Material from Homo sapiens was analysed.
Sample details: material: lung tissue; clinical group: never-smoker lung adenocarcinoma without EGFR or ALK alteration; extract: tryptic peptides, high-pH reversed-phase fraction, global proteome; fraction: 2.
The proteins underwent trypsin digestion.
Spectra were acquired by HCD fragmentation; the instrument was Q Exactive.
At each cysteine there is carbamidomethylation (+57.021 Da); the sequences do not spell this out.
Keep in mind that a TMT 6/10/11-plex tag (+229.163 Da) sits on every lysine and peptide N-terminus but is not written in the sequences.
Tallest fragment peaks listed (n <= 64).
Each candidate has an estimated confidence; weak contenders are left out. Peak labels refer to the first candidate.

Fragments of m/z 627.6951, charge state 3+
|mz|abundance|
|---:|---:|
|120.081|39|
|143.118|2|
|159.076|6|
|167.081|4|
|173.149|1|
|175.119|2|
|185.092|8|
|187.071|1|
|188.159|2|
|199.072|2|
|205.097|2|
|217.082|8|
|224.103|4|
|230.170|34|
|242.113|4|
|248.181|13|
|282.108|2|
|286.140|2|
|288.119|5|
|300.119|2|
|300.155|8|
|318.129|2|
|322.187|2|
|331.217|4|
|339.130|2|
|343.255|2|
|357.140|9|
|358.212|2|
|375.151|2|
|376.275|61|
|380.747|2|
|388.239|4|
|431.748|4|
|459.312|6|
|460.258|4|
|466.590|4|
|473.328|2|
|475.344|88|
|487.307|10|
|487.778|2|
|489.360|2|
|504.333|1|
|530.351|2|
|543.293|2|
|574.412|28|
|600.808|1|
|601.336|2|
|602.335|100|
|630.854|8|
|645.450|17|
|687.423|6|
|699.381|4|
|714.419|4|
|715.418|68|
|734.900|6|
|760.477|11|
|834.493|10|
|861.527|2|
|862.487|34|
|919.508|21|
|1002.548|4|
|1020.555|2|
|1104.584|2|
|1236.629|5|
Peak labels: 120.081: F immonium, 159.076: internal GT, 187.071: internal DA, 199.072: internal TD-H2O, 205.097: internal FG, 217.082: internal TD, 230.170: cleaved tag, 286.140: internal DAV, 288.119: internal TDA, 300.119: internal TTD-H2O, 318.129: internal TTD, 331.217: b1, 375.151: internal GTTD, 376.275: y1, 388.239: b2, 459.312: a3, 475.344: y2, 487.307: b3, 574.412: y3, 602.335: b4, 645.450: y4, 687.423: a5, 715.418: b5, 760.477: y5, 834.493: a6, 861.527: y6, 862.487: b6, 919.508: b7, 1002.548: b8-H2O, 1020.555: b8, 1236.629: b10
Rank 1: TGVDLFGTTDAVVK
Chance of being right: 99%
Other possibilities: none in contention
Formula: C79[13C]8H143N17[15N]2O26 | Precursor error: -1.4 ppm | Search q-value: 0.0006 | Termini: one end was not made by the enzyme